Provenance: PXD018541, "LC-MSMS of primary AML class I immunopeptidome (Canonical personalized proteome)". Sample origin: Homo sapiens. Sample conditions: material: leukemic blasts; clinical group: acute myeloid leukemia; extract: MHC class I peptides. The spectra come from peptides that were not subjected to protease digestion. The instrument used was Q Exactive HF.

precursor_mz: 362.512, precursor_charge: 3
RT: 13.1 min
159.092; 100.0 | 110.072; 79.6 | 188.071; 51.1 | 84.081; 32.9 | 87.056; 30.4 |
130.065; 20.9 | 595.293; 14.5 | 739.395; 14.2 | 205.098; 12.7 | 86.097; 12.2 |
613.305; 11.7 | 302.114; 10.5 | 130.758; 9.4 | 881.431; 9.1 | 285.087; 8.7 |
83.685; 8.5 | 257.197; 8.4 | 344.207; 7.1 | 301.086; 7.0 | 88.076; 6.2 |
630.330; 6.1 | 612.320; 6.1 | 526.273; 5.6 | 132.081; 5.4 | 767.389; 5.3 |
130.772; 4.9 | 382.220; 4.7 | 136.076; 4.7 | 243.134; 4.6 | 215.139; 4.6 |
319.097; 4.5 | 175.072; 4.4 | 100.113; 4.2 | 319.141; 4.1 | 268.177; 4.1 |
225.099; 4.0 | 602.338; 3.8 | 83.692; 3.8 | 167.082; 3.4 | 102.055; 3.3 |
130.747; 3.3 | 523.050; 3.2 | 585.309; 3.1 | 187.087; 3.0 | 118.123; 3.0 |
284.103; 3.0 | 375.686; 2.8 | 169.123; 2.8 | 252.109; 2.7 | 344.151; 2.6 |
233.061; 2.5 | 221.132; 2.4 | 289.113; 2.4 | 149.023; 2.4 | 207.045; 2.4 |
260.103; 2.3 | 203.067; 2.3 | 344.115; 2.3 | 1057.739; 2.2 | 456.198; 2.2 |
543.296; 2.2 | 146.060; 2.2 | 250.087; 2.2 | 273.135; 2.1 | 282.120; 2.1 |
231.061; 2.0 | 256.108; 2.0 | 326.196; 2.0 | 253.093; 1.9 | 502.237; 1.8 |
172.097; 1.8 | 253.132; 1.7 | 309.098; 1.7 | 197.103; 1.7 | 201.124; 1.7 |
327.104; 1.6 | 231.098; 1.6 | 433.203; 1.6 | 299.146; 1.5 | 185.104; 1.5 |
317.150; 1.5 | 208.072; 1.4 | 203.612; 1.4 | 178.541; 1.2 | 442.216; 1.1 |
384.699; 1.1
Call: KRGGSGSHNW 99%
Molecular formula: C45H68N18O14 | Calculated mass: 1084.5162 Da | Explained intensity: 57% | Bonds covered: 5 of 9 | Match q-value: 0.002
Annotated peaks: [(84.081, "immonium K-NH3"), (87.056, "immonium N"), (110.072, "immonium H"), (159.092, "immonium W"), (187.087, "y1-H2O"), (197.103, "internal-SH-CO"), (205.098, "y1"), (225.099, "internal-SH"), (252.109, "internal-HN"), (268.177, "b2-NH3"), (282.120, "internal-GSH"), (289.113, "internal-GSGS"), (302.114, "y2-NH3"), (319.141, "y2"), (344.151, "y6(2+)"), (375.686, "b8-NH3(2+)"), (382.220, "b4-NH3"), (456.198, "y3"), (526.273, "b6-NH3"), (543.296, "b6"), (602.338, "a7"), (612.320, "b7-H2O"), (613.305, "b7-NH3"), (630.330, "b7"), (739.395, "a8"), (767.389, "b8"), (881.431, "b9")]